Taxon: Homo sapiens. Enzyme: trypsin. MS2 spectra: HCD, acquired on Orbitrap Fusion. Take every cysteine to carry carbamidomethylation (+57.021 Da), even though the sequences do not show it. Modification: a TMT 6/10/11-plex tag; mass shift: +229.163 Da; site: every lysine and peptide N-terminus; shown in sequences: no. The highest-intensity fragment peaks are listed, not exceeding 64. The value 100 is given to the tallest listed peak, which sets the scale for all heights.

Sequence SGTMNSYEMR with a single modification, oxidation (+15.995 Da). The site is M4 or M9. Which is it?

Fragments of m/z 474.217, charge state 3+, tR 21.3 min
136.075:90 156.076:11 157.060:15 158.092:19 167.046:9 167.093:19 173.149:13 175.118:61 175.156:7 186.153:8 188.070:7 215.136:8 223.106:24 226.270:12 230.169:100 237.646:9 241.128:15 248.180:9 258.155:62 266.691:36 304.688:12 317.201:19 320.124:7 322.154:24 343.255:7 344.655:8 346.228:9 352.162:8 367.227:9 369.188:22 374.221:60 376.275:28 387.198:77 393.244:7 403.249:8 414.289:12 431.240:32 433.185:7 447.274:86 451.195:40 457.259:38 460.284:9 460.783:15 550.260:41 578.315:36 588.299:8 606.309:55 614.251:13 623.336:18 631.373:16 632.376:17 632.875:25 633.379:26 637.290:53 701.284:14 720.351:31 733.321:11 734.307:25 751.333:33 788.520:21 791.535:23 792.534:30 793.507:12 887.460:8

For y3 at 451.195, b4 at 606.309 and b5 at 720.351, M9 gives a match and placement on M4 gives none. The modification lies on M9, hence SGTMNSYEM[Oxidation]R.

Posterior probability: 99%
Peak identities: 136.075 = immonium Y, 158.092 = y1-17, 175.118 = y1, 230.169 = intact tag, 258.155 = y2-64, 317.201 = b1, 322.154 = y2, 346.228 = a2, 374.221 = b2, 387.198 = y3-64, 433.185 = y3-18, 447.274 = a3, 451.195 = y3, 457.259 = b3-18, 550.260 = y4-64, 578.315 = a4, 588.299 = b4-18, 606.309 = b4, 637.290 = y5-64, 701.284 = y5, 720.351 = b5, 751.333 = y6-64